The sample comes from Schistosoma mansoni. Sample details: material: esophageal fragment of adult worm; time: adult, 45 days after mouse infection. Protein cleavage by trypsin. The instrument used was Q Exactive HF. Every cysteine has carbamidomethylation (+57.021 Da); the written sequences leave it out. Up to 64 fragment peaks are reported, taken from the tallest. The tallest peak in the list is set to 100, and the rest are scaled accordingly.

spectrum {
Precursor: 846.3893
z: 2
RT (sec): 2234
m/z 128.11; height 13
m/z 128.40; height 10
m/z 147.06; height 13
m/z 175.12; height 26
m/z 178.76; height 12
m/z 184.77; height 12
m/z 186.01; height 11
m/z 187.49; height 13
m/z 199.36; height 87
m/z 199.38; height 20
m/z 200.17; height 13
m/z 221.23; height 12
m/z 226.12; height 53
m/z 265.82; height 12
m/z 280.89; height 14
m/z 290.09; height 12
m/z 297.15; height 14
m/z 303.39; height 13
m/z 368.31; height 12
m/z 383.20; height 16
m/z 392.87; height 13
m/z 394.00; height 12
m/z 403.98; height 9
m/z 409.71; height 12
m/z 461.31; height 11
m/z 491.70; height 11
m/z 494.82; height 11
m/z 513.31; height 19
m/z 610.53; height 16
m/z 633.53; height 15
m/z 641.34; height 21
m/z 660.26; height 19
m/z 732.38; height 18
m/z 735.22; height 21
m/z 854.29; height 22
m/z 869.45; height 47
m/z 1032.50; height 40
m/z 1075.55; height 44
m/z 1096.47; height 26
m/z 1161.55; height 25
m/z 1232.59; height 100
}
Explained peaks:
  1232.59 y10
  869.45 y7
  1032.50 y8
  175.12 y1
  1161.55 y9
  641.34 y5
  660.26 b6
  297.15 int PQA
Possible sequences: {"M(ox)SPQAEYDITEHVR": "strong"}
Modifications: oxidation on M1
Molecular formula: C71H110N20O26S
Monoisotopic mass: 1690.7621 Da
Mass error: +1.2 ppm
Share of listed intensity explained: 32%
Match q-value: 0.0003
Neutral mass: 1690.764 Da
Order not fixed by the main ion series: M1-Q4, D8-I9, T10-V13